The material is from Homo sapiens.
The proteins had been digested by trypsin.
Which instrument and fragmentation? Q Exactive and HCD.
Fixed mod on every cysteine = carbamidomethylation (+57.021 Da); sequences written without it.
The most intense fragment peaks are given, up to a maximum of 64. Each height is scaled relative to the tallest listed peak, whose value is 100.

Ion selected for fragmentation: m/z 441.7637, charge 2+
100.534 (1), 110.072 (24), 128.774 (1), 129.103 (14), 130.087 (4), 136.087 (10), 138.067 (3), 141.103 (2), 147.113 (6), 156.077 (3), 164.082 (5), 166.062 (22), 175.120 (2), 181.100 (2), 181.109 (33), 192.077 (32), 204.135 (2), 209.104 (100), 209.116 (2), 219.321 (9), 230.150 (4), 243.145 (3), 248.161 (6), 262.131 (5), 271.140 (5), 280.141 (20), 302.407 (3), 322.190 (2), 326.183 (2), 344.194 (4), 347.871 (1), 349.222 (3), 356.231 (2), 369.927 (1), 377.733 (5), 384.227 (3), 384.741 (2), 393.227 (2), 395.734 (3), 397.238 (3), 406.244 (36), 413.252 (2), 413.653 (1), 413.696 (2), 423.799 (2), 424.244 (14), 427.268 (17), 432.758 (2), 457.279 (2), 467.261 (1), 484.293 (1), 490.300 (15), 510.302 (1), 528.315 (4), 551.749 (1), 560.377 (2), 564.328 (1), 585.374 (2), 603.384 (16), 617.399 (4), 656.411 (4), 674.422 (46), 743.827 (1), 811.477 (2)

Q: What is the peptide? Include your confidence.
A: AHALK[GG]TK - 99%

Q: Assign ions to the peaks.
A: y1 at 147.11; y2 at 248.16; y3 at 490.30; y4 at 603.38; y5 at 674.42; y6 at 811.48; y6^2 at 406.24; b2 at 209.10; b3 at 280.14; b4 at 393.23; y1-18 at 129.10; y1-17 at 130.09; y2-18 at 230.15; y4-18 at 585.37; y5-18 at 656.41; y6-18^2 at 397.24; b3-18 at 262.13; a2 at 181.11; parent-18^2 at 432.76; internal HAL at 322.19; internal K[GG]T-18 at 326.18; internal K[GG]T at 344.19; internal LK[GG] at 356.23; internal ALK[GG] at 427.27; internal LK[GG]T at 457.28; internal ALK[GG]T at 528.32; internal HALK[GG] at 564.33; imm. H at 110.07

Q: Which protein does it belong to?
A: Epsin-1 (EPN1, Q9Y6I3), residues 145 to 151.

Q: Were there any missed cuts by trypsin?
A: No site was missed.